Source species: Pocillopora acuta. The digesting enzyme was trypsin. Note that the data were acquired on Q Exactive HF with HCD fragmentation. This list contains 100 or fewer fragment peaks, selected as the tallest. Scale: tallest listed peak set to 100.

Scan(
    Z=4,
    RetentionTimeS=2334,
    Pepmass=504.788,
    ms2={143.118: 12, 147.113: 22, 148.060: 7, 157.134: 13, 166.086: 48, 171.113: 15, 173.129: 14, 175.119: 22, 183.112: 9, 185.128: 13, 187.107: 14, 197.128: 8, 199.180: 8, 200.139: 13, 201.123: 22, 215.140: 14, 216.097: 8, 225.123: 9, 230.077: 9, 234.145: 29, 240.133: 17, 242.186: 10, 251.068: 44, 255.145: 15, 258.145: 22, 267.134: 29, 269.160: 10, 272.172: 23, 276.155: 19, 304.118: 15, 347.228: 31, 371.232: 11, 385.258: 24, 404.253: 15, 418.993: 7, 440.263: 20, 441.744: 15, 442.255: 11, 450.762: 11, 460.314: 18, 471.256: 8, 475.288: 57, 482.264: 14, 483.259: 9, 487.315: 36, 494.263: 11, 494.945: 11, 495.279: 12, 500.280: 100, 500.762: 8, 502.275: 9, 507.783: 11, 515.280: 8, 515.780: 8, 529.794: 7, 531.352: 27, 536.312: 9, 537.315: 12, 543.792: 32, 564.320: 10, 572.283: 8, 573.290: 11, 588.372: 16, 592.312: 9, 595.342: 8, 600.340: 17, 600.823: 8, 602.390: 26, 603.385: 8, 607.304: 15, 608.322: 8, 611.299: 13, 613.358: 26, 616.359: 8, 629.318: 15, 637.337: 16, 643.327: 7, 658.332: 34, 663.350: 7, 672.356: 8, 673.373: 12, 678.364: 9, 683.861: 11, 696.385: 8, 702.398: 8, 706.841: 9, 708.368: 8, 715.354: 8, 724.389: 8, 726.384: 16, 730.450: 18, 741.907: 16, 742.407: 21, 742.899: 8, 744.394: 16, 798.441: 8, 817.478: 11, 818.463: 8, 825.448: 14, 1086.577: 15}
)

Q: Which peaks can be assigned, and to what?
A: 147.11 -> y1; 234.15 -> y2; 347.23 -> y3; 460.31 -> y4; 531.35 -> y5; 602.39 -> y6; 730.45 -> y8; 817.48 -> y9; 592.31 -> y17^3+; 242.19 -> b2; 441.74 -> b7^2+; 515.28 -> b8^2+; 1086.58 -> b9; 543.79 -> b9^2+; 600.34 -> b10^2+; 672.36 -> b12^2+; 255.15 -> b4-NH3^2+; 663.35 -> b12-H2O^2+; 500.28 -> p-H2O^4+; 216.10 -> int(SGA); 240.13 -> int(GLS-H2O); 258.15 -> int(GLS); 515.78 -> b8^2+ isotope

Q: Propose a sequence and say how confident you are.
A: KLHFIENFGLSGAAAIISK
Reliability: 99%
Other possibilities: -

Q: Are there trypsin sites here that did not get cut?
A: 1, on the C-terminal side of K1.

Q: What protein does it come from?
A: ADP/ATP translocase (pdam_00008238, A0A3M6UU20, Pocillopora damicornis), residues 10 to 28; number of other genes with the same peptide: 1.

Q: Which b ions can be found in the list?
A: b2, b7, b8, b9, b10 and b12.